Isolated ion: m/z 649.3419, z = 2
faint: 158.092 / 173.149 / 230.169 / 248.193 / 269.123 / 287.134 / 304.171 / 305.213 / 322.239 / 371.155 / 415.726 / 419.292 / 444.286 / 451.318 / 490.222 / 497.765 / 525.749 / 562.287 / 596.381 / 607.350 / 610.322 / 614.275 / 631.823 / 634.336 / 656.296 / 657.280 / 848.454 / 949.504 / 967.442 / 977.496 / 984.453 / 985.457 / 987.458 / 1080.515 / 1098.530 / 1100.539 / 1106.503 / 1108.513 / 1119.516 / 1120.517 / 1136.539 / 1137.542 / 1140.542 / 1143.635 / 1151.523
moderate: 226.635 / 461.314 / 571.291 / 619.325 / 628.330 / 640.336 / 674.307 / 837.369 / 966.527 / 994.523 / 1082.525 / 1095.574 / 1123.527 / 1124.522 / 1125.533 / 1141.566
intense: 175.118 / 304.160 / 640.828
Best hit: [TMTpro]-RYPSGEER, near certain, 99%
Formula: C49[13C]7H89N15[15N]2O18 | Calculated mass: 1296.6747 Da | Error: -4.2 ppm | Bond coverage: 5 of 7 | Protein: NADH dehydrogenase [ubiquinone] iron-sulfur protein 8, mitochondrial (Ndufs8, Q8K3J1) | Species: Mus musculus | Residues whose order the peaks leave open: P3-S4, G5-E6
Annotated peaks:
  640.828 prec-17(2+)
  175.118 y1
  304.160 y2
  994.523 b6
  966.527 a6
  837.369 y7
  640.336 prec-18(2+)
  461.314 b1
  674.307 y6
  607.350 b2-17
  596.381 a2
  977.496 b6-17
  848.454 b5-17
  562.287 b7(2+)
  305.213 intact tag
  158.092 y1-17
  287.134 y2-17
  371.155 PSGE internal
  656.296 y6-18
  657.280 y6-17
  497.765 b6(2+)
  490.222 y4

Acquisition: The sample analysed here came from Mus musculus. Tissue fractions run on short SDS gels, in-gel trypsin digestion, 18-plex TMT labelling, pooled, basic pH reverse-phase HPLC fractionation, nano C18 LC-MS/MS (90 min) on Orbitrap Exploris 480, data-dependent HCD. Experimental condition: material: tibialis anterior muscle; fraction: 42. Digestion protease: trypsin. Tandem mass spectra were obtained on Orbitrap Exploris 480 by means of HCD fragmentation.